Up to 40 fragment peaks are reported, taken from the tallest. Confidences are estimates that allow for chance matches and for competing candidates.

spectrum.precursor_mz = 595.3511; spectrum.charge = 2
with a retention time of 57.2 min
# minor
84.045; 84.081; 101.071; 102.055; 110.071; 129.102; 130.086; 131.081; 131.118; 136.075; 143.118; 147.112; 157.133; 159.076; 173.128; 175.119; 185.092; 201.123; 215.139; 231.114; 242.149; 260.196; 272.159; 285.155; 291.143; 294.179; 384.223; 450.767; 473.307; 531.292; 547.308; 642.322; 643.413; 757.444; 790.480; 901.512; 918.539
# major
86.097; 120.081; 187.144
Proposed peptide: SAIQFGINVLK - 99%
PTMs: none
Elemental formula: C55H92N14O15
Precursor mass error: +0.8 ppm
Backbone bonds with an ion: 7 of 10
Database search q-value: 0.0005
Measured neutral mass: 1188.688 Da
Residues the ladder does not order: S1-A2, G6-I7, N8-V9
Fragment annotation: 147.11 is y1 | 260.20 is y2 | 473.31 is y4 | 643.41 is y6 | 790.48 is y7 | 918.54 is y8 | 159.08 is b2 | 272.16 is b3 | 129.10 is y1-H2O | 130.09 is y1-NH3 | 901.51 is y8-NH3 | 131.08 is a2 | 242.15 is internal-IQ | 285.16 is internal-GIN | 384.22 is internal-GINV | 84.05 is imm. Q-NH3 | 84.08 is imm. K-NH3 | 86.10 is imm. L/I | 101.07 is imm. Q | 120.08 is imm. F

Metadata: Sample source (organism): Phaeodactylum tricornutum. Recorded for this sample: material: cells. Digestion protease: trypsin. Instrument of acquisition: Q Exactive Plus.